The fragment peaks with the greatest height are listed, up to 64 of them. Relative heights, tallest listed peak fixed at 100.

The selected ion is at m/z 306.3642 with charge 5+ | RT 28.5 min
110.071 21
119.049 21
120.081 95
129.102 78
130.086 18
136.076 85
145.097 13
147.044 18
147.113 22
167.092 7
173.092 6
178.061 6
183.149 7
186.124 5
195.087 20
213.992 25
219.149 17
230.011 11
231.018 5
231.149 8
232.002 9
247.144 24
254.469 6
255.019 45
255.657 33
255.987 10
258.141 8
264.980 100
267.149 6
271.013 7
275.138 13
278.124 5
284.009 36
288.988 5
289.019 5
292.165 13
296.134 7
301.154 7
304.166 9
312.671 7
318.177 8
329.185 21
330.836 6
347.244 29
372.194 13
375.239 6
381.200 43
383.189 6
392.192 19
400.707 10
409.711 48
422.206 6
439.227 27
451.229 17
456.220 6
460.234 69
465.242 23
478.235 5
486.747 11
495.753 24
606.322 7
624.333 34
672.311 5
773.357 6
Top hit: YKFVATGHGKYEK 99%
Modified residues: none
Theoretical neutral mass: 1526.7882 Da
Intensity explained: 58%
Species: Homo sapiens
Ions assigned:
m/z 110.071: imm H
m/z 120.081: imm F
m/z 129.102: y1-H2O
m/z 130.086: y1-NH3
m/z 136.076: imm Y
m/z 145.097: int AT-CO
m/z 147.113: y1
m/z 167.092: int GH-CO
m/z 173.092: int AT
m/z 186.124: int GK
m/z 195.087: int GH
m/z 219.149: int FV-CO
m/z 247.144: int FV
m/z 254.469: y6+++
m/z 275.138: b2-NH3
m/z 278.124: int TGH-H2O
m/z 292.165: b2
m/z 296.134: int TGH
m/z 312.671: y5++
m/z 330.836: y9+++
m/z 372.194: y6-H2O++
m/z 375.239: int KFV
m/z 381.200: y6++
m/z 400.707: y7-H2O++
m/z 409.711: y7++
m/z 422.206: b3-NH3
m/z 451.229: y8-H2O++
m/z 460.234: y8++
m/z 486.747: y9-H2O++
m/z 495.753: y9++
m/z 606.322: y5-H2O
m/z 624.333: y5

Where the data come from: This one is from Homo sapiens. Protease used: trypsin. Fragment ions were generated by HCD.